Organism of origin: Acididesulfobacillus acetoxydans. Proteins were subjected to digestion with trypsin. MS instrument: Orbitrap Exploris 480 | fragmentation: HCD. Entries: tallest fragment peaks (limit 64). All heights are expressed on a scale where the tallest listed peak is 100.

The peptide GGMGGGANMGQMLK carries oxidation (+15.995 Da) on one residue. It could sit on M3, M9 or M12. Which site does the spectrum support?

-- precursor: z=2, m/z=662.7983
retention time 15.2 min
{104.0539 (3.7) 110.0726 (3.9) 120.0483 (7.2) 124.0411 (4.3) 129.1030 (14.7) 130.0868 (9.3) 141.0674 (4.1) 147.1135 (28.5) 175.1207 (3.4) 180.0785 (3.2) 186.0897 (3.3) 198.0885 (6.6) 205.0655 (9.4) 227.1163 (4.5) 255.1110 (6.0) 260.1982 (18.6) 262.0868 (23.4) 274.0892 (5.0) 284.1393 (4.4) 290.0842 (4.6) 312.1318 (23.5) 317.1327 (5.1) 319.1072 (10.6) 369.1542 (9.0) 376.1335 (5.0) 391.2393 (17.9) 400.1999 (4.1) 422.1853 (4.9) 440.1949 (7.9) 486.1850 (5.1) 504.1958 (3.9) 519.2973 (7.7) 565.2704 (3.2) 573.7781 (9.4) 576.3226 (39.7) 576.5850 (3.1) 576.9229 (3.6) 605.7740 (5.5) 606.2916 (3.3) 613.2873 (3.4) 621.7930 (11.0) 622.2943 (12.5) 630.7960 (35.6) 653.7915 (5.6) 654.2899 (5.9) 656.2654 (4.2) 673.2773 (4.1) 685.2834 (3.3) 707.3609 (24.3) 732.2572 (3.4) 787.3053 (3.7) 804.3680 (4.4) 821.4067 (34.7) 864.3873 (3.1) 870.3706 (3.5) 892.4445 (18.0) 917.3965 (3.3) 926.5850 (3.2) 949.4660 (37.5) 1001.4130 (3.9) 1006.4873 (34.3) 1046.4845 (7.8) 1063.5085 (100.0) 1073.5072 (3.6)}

The site is M3, that is, GGM(ox)GGGANMGQMLK. The evidence from y7 at 821.4067, y9 at 949.4660 and y11 at 1063.5085 fits M3 and not M9. Supporting ion data: y5 at 576.3226, y9 at 949.4660 and y11 at 1063.5085. Fit: M3, not M12.

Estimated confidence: very strong
Assigned peaks:
y1 147.1135
y2 260.1982
y3 391.2393
y4 519.2973
y5 576.3226
y6 707.3609
y7 821.4067
y8 892.4445
y9 949.4660
y10 1006.4873
y11 1063.5085
y12^2 605.7740
b3 262.0868
b4 319.1072
b5 376.1335
b7 504.1958
y1-18 129.1030
y1-17 130.0868
y11-17 1046.4845
y12-64^2 573.7781
b3-64 198.0885
b4-64 255.1110
b5-64 312.1318
b6-64 369.1542
b7-64 440.1949
b7-18 486.1850
p-64^2 630.7960
p-18^2 653.7915
p-17^2 654.2899
internal-AN 186.0897
internal-GM(ox) 205.0655
imm(M) 104.0539